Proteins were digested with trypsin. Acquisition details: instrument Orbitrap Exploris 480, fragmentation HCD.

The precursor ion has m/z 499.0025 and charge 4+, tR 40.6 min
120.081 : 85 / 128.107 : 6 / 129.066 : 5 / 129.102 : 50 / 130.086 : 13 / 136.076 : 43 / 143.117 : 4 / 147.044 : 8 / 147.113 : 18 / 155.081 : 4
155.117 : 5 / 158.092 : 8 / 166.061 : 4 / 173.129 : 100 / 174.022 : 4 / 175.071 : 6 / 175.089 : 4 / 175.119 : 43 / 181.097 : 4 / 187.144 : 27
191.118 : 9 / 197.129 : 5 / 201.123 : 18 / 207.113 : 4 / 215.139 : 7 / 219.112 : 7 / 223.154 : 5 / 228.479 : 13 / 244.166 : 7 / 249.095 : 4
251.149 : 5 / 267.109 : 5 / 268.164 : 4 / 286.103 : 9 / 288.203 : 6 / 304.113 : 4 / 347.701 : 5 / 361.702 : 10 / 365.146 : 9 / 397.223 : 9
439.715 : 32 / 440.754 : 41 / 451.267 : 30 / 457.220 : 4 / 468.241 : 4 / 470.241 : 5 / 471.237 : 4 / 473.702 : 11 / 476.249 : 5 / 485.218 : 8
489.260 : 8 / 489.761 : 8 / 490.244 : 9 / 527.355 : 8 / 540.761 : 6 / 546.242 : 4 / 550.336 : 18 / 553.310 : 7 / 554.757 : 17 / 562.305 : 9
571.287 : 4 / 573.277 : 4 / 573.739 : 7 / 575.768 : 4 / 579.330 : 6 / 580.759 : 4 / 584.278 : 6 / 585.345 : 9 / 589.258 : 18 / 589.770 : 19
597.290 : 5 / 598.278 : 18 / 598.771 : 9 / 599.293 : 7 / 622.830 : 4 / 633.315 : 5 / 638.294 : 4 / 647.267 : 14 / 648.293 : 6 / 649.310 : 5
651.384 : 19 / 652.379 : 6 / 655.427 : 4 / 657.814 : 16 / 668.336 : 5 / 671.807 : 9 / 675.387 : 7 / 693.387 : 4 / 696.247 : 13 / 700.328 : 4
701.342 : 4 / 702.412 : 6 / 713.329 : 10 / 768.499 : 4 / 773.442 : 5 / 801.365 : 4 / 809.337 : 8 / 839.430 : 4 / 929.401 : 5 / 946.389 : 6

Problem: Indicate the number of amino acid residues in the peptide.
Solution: Residue count: 16.

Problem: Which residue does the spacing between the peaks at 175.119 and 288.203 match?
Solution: The interval measures 113.084 and matches leucine or isoleucine (L/I), residue mass 113.084.

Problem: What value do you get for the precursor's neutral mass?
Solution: 1991.981 Da. Working: subtract the proton mass 1.00728 from the m/z, then multiply by 4.

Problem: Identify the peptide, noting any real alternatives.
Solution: RRSPHEDTESFTVYLR
Estimated confidence: 99%

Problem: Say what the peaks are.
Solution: 120.081 [imm(F)] | 136.076 [imm(Y)] | 175.119 [y1] | 439.715 [b7²⁺] | 451.267 [y3] | 651.384 [y5] | 589.770 [b10-NH3²⁺] | 598.278 [b10²⁺] | 550.336 [y4] | 554.757 [b9²⁺] | 713.329 [b12-H2O²⁺] | 490.244 [b8²⁺] | 671.807 [b11²⁺] | 158.092 [y1-NH3] | 288.203 [y2] | 546.242 [b9-NH3²⁺]

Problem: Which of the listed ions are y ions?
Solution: y1, y2, y3, y4 and y5.

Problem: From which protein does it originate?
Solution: Proton-coupled zinc antiporter SLC30A9, mitochondrial (SLC30A9, Q6PML9), residues 155 to 170.

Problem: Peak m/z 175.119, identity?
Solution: m/z 175.119, ion y1, the last residue (R), charge 1+.